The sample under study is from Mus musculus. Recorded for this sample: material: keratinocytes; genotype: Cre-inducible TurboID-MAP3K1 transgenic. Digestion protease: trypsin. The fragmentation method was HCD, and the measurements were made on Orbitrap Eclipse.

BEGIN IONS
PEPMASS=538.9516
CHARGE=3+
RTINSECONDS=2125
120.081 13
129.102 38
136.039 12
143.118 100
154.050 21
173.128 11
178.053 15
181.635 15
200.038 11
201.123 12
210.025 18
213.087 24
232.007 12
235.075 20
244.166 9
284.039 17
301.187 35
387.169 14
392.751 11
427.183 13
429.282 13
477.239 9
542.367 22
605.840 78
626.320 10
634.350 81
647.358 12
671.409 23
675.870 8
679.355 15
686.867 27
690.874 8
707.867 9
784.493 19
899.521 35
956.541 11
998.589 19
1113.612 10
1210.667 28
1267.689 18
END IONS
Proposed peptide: (+57.02)-ISM(+15.99)PDVDLELKGPK, 60%; or ISM(+15.99)PD(+57.02)VDLELKGPK, 5%; or other, 35%
The peaks do not settle the modification site.
Measured neutral mass: 1613.833 Da
Peak assignments (top candidate):
129.10,y1-H2O
143.12,a1
213.09,PD internal
235.08,SM(+15.99) internal
244.17,y2
301.19,y3
387.17,b3-H2O
392.75,y7++
427.18,PDVD internal
429.28,y4
542.37,y5
605.84,y11++
647.36,y12-CH4SO++
671.41,y6
679.36,y12++
784.49,y7
899.52,y8
998.59,y9
1113.61,y10
1210.67,y11